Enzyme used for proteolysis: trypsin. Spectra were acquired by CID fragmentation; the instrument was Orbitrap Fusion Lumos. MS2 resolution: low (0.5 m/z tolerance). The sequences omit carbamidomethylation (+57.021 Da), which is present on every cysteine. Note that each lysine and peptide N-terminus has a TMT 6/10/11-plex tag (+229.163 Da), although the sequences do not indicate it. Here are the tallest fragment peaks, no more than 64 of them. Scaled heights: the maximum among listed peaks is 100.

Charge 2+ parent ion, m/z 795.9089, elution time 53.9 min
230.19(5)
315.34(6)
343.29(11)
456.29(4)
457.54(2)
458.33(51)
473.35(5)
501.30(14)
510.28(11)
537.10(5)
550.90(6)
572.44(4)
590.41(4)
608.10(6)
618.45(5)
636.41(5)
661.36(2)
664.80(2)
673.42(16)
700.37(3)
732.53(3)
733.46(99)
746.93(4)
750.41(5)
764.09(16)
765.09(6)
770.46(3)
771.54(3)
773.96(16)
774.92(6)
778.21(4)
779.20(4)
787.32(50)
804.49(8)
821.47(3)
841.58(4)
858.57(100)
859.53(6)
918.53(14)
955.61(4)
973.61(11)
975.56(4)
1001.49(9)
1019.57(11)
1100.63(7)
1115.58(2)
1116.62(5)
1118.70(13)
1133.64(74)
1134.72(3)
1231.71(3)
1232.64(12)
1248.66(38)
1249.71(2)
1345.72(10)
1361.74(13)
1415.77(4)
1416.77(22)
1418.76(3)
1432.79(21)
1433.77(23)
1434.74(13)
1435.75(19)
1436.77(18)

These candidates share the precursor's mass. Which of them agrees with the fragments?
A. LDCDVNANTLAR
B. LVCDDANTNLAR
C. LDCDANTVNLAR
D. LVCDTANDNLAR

Choice C, LDCDANTVNLAR.

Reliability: 99%
Fragment annotation: 473.35 -> y4, 572.44 -> y5, 673.42 -> y6, 858.57 -> y8, 973.61 -> y9, 1133.64 -> y10, 1248.66 -> y11, 343.29 -> b1, 458.33 -> b2, 618.45 -> b3, 733.46 -> b4, 804.49 -> b5, 918.53 -> b6, 1019.57 -> b7, 1118.70 -> b8, 1232.64 -> b9, 1345.72 -> b10, 1416.77 -> b11, 456.29 -> y4-NH3, 770.46 -> y7-NH3, 841.58 -> y8-NH3, 955.61 -> y9-H2O, 1115.58 -> y10-H2O, 1116.62 -> y10-NH3, 1231.71 -> y11-NH3, 1001.49 -> b7-H2O, 1100.63 -> b8-H2O, 315.34 -> a1, 590.41 -> a3, 787.32 -> precursor-H2O++, 859.53 -> y8 iso1, 1134.72 -> y10 iso1, 1249.71 -> y11 iso1